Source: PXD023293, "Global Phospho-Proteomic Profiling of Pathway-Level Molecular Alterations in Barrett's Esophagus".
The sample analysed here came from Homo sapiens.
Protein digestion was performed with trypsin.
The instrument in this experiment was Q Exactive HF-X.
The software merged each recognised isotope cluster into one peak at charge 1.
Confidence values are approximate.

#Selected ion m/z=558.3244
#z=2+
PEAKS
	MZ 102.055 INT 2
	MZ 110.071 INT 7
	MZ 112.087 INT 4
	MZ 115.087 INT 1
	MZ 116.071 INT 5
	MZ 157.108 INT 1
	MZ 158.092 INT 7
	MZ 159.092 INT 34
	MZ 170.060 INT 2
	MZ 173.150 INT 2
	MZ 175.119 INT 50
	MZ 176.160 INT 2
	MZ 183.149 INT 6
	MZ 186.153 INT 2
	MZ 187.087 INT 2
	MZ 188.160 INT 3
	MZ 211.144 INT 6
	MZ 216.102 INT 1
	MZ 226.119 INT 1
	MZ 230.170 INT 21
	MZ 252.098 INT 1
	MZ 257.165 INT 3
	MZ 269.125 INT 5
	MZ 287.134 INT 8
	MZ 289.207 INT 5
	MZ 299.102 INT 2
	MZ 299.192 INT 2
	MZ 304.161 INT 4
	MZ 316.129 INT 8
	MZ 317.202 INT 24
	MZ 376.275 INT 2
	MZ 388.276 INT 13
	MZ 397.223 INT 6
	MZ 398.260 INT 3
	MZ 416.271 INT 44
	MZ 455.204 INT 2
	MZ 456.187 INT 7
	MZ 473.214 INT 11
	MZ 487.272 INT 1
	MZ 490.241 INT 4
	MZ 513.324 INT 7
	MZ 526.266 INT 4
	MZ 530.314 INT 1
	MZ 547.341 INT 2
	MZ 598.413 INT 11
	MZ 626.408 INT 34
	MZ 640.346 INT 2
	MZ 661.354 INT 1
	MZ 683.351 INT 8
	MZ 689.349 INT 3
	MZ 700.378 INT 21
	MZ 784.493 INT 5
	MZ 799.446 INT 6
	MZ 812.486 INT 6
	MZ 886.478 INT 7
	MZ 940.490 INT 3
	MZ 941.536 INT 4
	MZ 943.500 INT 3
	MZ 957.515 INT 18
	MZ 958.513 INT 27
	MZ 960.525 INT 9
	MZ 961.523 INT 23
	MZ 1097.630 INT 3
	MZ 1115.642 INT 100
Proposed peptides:
#1 [TMT6plex]-SVPIWER [very high, 98%]
Monoisotopic mass: 1114.6338 Da
Precursor mass error: +0.4 ppm
Cleavages seen: 6 of 6
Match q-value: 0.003
Residues the ladder does not order: none
Fragment matches: 175.12 is y1, 304.16 is y2, 490.24 is y3, 700.38 is y5, 799.45 is y6, 317.20 is b1, 416.27 is b2, 513.32 is b3, 626.41 is b4, 812.49 is b5, 941.54 is b6, 157.11 is y1-H2O, 158.09 is y1-NH3, 287.13 is y2-NH3, 473.21 is y3-NH3, 683.35 is y5-NH3, 398.26 is b2-H2O, 289.21 is a1, 388.28 is a2, 598.41 is a4, 784.49 is a5, 1115.64 is prec, 183.15 is internal PI-CO, 211.14 is internal PI, 316.13 is internal WE, 397.22 is internal PIW, 526.27 is internal PIWE, 102.06 is imm E, 112.09 is imm R-NH3, 159.09 is imm W, 230.17 is tag ion